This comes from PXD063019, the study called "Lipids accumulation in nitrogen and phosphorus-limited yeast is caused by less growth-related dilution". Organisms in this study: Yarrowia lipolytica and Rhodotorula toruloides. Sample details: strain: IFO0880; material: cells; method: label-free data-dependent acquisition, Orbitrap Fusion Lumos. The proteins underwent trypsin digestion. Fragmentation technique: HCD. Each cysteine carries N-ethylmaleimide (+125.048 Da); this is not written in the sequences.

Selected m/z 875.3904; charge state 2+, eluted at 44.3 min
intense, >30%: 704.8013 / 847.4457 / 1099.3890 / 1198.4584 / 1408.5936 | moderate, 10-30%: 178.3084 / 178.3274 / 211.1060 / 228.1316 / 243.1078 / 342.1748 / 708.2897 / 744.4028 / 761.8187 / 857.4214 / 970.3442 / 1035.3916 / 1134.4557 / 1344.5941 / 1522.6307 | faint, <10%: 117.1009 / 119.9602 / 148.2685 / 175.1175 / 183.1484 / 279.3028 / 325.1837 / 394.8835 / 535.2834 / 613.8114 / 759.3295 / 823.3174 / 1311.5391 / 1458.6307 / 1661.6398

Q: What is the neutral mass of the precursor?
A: That works out to 1748.766 Da: (m/z − 1.00728) × 2.

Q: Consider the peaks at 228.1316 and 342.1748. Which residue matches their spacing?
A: The two peaks differ by 114.0432; this matches asparagine (N), residue mass 114.0429.

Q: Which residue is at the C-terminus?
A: That is arginine (R).

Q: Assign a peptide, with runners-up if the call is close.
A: VQNPIVEM(ox)DGDEMTR - 99%

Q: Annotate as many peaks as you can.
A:
- 1408.5936: y12
- 1099.3890: y9
- 704.8013: y12 2+
- 1198.4584: y10
- 761.8187: y13 2+
- 228.1316: b2
- 1522.6307: y13
- 342.1748: b3
- 1344.5941: y12-CH4SO
- 970.3442: y8
- 1134.4557: y10-CH4SO
- 211.1060: b2-NH3
- 1035.3916: y9-CH4SO
- 708.2897: y6
- 243.1078: int(QN)
- 1458.6307: y13-CH4SO
- 1311.5391: y11
- 325.1837: int(NPI)
- 823.3174: y7
- 535.2834: b5-NH3
- 175.1175: y1

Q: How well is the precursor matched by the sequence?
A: Calc. m/z 875.3927, error -2.7 ppm.

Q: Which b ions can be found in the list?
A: b2 and b3.